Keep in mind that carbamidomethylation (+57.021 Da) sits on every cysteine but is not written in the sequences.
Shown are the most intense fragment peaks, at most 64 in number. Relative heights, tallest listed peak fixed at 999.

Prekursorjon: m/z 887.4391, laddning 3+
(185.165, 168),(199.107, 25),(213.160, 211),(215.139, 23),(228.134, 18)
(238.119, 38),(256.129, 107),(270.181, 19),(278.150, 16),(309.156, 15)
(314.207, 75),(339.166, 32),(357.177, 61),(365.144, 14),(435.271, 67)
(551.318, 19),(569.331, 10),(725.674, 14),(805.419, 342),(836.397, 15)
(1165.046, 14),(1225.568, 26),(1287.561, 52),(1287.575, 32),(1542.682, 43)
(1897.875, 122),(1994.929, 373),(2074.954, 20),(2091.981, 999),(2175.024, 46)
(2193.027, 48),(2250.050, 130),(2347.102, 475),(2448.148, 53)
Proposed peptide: VITPGTPPPEYMAERTDPASDLFR
Confidence: 90%
Mods: none
Formula: C118H182N30O38S
Mass error: +0.1 ppm
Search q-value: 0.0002
Protein match: Uncharacterized protein (NVIE_009100, A0A060HIJ1)
Position in protein: 107-130
Stretches of unproven order: V1-I2, P9-E10, Y11-D17, P18-D21, L22-R24
What each peak is:
435.271	y_3
805.419	y_7
836.397	y_14 2+
1897.875	y_16
1994.929	y_17
2091.981	y_18
2193.027	y_19
2250.050	y_20
2347.102	y_21
2448.148	y_22
213.160	b_2
314.207	b_3
569.331	b_6
2074.954	y_18-NH3
2175.024	y_19-H2O
1165.046	y_21-H2O 2+
551.318	b_6-H2O
185.165	a_2
199.107	int. TP
215.139	int. IT
238.119	int. TPG-H2O
256.129	int. TPG
357.177	int. TPGT

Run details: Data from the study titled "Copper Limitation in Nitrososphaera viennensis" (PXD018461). Biological source: Nitrososphaera viennensis EN76. Conditions of this sample: strain: EN76; material: cells; treatment: copper limitation (TETA chelator); time: 13 days; extract: TRIzol protein extract. The enzyme used for digestion was trypsin. Spectrometer: Q Exactive Plus. Note that fragments of known charge are reported as if singly charged.